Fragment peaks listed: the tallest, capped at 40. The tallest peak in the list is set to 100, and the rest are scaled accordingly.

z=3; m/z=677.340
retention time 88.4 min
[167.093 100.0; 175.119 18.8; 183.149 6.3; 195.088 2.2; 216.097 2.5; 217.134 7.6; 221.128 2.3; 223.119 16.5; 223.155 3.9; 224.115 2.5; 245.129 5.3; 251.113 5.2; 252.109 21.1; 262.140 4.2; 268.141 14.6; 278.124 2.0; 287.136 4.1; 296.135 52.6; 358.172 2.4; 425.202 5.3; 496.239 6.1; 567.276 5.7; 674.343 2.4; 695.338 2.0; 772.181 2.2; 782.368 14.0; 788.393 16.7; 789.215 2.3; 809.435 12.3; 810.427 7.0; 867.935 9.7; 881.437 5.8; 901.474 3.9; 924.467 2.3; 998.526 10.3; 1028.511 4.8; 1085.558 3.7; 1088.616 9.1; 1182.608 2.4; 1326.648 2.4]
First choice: [Carbamidomethyl]-HTPFFTNYRPQFYVR (confidence 0.20); or H[Carbamidomethyl]TPFFTNYRPQFYVR (confidence 0.15); or something unlisted (confidence 0.65)
Measured neutral mass: 2028.998 Da
Explained peaks (top candidate): a1 = 167.093 | y1 = 175.119 | b1 = 195.088 | internal-TN = 216.097 | internal-PF-28 = 217.134 | internal-PF = 245.129 | a2 = 268.141 | b2-18 = 278.124 | b2 = 296.135 | y6 = 809.435 | y13(2+) = 867.935 | y10-17 = 1326.648

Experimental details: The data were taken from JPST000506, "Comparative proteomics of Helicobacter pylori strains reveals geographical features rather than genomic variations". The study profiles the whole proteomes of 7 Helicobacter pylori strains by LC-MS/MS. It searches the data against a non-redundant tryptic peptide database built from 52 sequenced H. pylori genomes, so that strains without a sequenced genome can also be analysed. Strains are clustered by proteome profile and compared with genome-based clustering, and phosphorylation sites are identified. The sample: organism: Helicobacter pylori. The proteins were cleaved with trypsin.